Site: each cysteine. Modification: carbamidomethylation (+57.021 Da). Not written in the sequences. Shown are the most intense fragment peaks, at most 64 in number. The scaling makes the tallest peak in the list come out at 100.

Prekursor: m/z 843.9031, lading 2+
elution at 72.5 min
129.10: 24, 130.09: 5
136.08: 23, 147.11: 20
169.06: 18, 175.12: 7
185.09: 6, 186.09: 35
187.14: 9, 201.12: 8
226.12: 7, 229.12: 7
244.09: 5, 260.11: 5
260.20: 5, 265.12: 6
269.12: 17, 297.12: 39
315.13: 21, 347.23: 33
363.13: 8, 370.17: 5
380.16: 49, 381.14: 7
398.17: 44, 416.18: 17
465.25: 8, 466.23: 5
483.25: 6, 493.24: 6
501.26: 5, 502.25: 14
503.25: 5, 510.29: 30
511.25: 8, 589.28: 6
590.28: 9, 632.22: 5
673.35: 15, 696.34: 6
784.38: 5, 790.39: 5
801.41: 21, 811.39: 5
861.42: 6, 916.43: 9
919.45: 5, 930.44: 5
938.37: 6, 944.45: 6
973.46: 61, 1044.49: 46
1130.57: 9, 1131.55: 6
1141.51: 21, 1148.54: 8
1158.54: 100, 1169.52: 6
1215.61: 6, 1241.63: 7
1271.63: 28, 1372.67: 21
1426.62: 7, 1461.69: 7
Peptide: EGQTINAGDQYYSLK
How sure: very high, 99%
Other possibilities: -
Precursor error: +1.2 ppm
Intensity explained: 70%
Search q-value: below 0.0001
Protein match: NCAM (MEDL_9544, A0A8S3QLI7)
Residues: 439-453
Organism: Mytilus edulis
Measured neutral mass: 1685.792 Da
Assignments: 147.11 y(1); 260.20 y(2); 347.23 y(3); 510.29 y(4); 673.35 y(5); 801.41 y(6); 916.43 y(7); 973.46 y(8); 1044.49 y(9); 1158.54 y(10); 1271.63 y(11); 1372.67 y(12); 315.13 b(3); 416.18 b(4); 129.10 y(1)-H2O; 130.09 y(1)-NH3; 784.38 y(6)-NH3; 1141.51 y(10)-NH3; 169.06 b(2)-H2O; 297.12 b(3)-H2O; 398.17 b(4)-H2O; 511.25 b(5)-H2O; 696.34 b(7)-H2O; 186.09 int(GQ); 201.12 int(SL); 244.09 int(DQ); 136.08 imm. Y

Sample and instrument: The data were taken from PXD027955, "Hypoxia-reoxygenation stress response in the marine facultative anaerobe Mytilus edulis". Sample organism: Mytilus edulis. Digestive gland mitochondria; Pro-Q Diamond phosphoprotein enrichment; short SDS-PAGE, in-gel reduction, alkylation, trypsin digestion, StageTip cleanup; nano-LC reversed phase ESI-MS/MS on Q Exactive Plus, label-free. Sample details: material: digestive gland mitochondria; extract: phosphoprotein enrichment; treatment: hypoxia-reoxygenation (10 min anoxia, 15 min reoxygenation). Proteolytic enzyme: trypsin.